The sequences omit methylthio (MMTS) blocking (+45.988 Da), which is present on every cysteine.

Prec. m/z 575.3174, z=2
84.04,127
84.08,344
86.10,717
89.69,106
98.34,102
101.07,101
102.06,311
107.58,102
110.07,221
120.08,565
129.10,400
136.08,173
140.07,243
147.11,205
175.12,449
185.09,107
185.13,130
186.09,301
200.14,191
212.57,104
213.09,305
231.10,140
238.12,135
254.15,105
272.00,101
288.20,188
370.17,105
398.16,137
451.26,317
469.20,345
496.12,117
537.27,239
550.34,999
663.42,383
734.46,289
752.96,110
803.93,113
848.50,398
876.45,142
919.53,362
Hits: {"ETANAIVYLR": "99%"}
Formula: C51H84N14O16
Calculated mass: 1148.6190 Da
Explained intensity: 61%
Bond coverage: 8 of 9
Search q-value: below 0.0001
Measured neutral mass: 1148.620 Da
Order not shown by the fragments: E1-T2
Peak identities:
ion	m/z
imm E-H2O	84.04
imm L/I	86.10
a1	102.06
imm Y	136.08
y1	175.12
int(AI)	185.13
int(AN)	186.09
b2-H2O	213.09
b2	231.10
y2	288.20
b4-H2O	398.16
y3	451.26
b5-H2O	469.20
y4	550.34
y5	663.42
y6	734.46
y7	848.50
y8	919.53

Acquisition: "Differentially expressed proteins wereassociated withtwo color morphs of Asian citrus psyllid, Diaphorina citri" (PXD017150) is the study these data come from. The sample was obtained from Diaphorina citri. Proteolysis: trypsin. For these measurements the instrument was Q Exactive.